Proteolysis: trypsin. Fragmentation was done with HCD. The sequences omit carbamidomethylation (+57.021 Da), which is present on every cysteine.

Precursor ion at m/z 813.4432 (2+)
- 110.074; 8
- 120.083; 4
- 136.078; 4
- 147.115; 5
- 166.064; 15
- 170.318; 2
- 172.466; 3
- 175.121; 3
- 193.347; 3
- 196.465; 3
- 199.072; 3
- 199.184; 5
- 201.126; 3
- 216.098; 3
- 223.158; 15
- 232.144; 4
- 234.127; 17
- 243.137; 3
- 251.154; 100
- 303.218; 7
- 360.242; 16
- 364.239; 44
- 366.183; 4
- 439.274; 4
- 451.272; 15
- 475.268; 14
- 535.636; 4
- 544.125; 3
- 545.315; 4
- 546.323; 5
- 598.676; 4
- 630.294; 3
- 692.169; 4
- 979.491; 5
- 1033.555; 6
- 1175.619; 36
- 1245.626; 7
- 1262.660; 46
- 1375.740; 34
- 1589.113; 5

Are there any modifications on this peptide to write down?
Yes. Modification entry: deamidation on Q7.

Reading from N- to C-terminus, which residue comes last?
K, lysine.

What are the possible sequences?
#1 LHLSPVQ[+0.9840]IFDDGRK 0.99

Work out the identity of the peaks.
b2 251.15, y11 1262.66, b3 364.24, y10 1175.62, y12 1375.74, y3 360.24, b4 451.27, a2 223.16, y4 475.27, immonium H 110.07, y11-NH3 1245.63, y2 303.22, y8 979.49, y1 147.12, immonium F 120.08, LS internal 201.13, Q[+0.9840]I internal 243.14

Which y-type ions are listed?
y1, y2, y3, y4, y8, y10, y11 and y12.